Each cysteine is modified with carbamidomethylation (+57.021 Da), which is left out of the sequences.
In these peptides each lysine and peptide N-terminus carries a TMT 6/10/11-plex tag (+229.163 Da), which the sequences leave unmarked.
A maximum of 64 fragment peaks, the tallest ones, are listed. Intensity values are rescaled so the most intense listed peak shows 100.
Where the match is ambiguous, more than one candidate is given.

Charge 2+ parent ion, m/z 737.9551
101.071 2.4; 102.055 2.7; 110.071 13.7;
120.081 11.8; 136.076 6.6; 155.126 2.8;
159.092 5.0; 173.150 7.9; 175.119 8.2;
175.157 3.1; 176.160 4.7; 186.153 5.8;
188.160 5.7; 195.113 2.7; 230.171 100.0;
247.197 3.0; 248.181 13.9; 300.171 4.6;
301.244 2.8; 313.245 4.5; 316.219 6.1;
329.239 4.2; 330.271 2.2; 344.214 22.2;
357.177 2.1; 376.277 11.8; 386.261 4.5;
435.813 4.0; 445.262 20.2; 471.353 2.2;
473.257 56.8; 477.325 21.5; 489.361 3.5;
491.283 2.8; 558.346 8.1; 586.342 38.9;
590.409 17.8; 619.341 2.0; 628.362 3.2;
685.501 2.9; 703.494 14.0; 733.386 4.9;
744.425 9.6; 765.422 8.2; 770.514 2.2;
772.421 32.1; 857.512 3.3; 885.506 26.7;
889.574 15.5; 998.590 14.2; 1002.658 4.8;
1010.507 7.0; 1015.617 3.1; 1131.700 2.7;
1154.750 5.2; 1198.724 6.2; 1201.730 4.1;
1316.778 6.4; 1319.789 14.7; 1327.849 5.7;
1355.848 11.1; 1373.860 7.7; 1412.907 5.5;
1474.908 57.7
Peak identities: whole tag 230.171, prec 1474.908, b2 473.257, b3 586.342, b4 772.421, b5 885.506, b1 344.214, y2 477.325, a2 445.262, y3 590.409, y5 889.574, b6 998.590, y4 703.494, b7 1355.848, a4 744.425, a3 558.346, a1 316.219, a7 1327.849, imm(W) 159.092, y6 1002.658, internal IW 300.171, a5 857.512, y7 1131.700, y1-H2O 102.055, internal LK 471.353, internal WLLK 770.514
Top candidate: NEIWLLKT
Conf.: firm
Modifications: only the fixed ones; Formula: C64[13C]8H117N13[15N]2O17; Mass error: -0.3 ppm; Matched intensity: 70%; Bond coverage: 7 of 7; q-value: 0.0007; Organism: Homo sapiens; Neutral mass: 1473.896 Da; Residues whose order the peaks leave open: none

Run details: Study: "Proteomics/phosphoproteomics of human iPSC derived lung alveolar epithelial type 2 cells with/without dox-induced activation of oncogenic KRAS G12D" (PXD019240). Sample from Homo sapiens. Sample conditions: strain: iPSC line with NKX2-1 GFP and SFTPC tdTomato reporters; material: iPSC-derived alveolar epithelial type 2 cells; genotype: doxycycline-inducible KRAS G12D in AAVS1; extract: whole proteome; tmt mix: doxycycline vs vehicle. Cleavage enzyme: trypsin. Instrument of acquisition: Q Exactive HF-X. The peak lists were processed by MaxQuant, which moves fragments of known charge to their 1+ m/z.